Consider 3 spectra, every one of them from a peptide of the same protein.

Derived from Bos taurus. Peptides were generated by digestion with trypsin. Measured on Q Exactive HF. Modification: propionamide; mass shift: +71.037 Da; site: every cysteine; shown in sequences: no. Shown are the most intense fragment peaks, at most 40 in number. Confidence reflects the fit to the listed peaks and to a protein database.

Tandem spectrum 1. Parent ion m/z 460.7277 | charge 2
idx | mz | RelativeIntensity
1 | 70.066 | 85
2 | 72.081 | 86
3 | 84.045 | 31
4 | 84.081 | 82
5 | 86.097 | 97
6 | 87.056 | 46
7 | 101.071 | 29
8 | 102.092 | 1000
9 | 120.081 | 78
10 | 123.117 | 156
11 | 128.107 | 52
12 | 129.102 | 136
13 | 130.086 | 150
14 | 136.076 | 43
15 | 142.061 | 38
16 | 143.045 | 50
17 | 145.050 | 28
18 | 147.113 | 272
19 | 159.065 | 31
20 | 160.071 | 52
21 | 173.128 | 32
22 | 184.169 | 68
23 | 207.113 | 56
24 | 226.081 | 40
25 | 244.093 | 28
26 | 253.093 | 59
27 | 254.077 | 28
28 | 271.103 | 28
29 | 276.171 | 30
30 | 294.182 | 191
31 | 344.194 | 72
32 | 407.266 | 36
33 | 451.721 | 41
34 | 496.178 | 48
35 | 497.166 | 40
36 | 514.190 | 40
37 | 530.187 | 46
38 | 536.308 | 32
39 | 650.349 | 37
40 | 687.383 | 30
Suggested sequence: (fo)-NQNELFK
Est. probability: 90%
Ion assignments:
84.045 imm E-H2O
84.081 imm K-NH3
86.097 imm L/I
87.056 imm N
101.071 imm Q
120.081 imm F
129.102 y1-H2O
130.086 y1-NH3
143.045 b1
147.113 y1
253.093 b2-H2O
254.077 b2-NH3
271.103 b2
276.171 y2-H2O
294.182 y2
407.266 y3
451.721 precursor-H2O++
496.178 b4-H2O
497.166 b4-NH3
514.190 b4
536.308 y4
650.349 y5

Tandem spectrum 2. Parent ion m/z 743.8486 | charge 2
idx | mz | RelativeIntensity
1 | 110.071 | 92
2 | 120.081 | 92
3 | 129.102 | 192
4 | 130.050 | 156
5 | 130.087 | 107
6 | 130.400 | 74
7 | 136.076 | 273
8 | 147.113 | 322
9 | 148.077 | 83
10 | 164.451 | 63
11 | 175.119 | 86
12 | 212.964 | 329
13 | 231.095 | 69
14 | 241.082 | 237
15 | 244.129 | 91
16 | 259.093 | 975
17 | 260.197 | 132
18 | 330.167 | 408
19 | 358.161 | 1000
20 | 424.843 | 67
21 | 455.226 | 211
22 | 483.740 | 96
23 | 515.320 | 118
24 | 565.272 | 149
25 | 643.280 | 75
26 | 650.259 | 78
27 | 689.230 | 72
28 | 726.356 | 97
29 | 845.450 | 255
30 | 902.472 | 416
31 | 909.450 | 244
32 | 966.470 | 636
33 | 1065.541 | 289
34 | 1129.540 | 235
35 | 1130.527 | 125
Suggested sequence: (fo)-TEVYGPM(ox)QNYLK
Est. probability: 85%
Ion assignments:
129.102 y1-H2O
130.050 b1
130.087 y1-NH3
136.076 imm Y
147.113 y1
231.095 a2
241.082 b2-H2O
259.093 b2
260.197 y2
330.167 a3
358.161 b3
455.226 y7++
483.740 y8++
565.272 y9++
650.259 int. PM(ox)QNY
845.450 y7-CH4SO
902.472 y8-CH4SO
909.450 y7
966.470 y8
1065.541 y9-CH4SO
1129.540 y9

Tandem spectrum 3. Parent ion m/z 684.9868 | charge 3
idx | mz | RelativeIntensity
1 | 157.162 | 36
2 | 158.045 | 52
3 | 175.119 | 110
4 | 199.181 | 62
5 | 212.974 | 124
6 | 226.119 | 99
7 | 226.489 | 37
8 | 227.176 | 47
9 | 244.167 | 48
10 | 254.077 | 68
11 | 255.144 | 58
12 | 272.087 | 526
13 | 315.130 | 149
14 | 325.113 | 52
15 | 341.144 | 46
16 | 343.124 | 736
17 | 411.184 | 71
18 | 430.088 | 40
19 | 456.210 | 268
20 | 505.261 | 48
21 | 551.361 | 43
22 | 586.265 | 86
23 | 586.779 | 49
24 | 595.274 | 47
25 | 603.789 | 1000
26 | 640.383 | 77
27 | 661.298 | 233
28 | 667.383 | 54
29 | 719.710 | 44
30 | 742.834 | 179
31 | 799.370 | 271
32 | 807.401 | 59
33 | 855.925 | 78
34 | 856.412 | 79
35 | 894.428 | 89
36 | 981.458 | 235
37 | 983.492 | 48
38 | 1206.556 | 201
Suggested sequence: (fo)-ENALLYDPQSSSSSNKER
Est. probability: 90%
Ion assignments:
158.045 b1
175.119 y1
199.181 int. LL-CO
226.119 int. PQ
227.176 int. LL
254.077 b2-H2O
272.087 b2
315.130 a3
325.113 b3-H2O
341.144 int. DPQ
343.124 b3
456.210 b4
595.274 y11-NH3++
603.789 y11++
661.298 y12++
742.834 y13++
799.370 y14++
807.401 y7
855.925 y15++
894.428 y8
981.458 y9

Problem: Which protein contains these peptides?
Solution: Aminopeptidase N (ANPEP, P79098).

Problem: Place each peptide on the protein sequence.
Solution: ENALLYDPQSSSSSNKER (361-378), NQNELFK (606-612), TEVYGPMQNYLK (711-722).

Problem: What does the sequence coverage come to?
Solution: That is 37 of 965 residues, so 4%.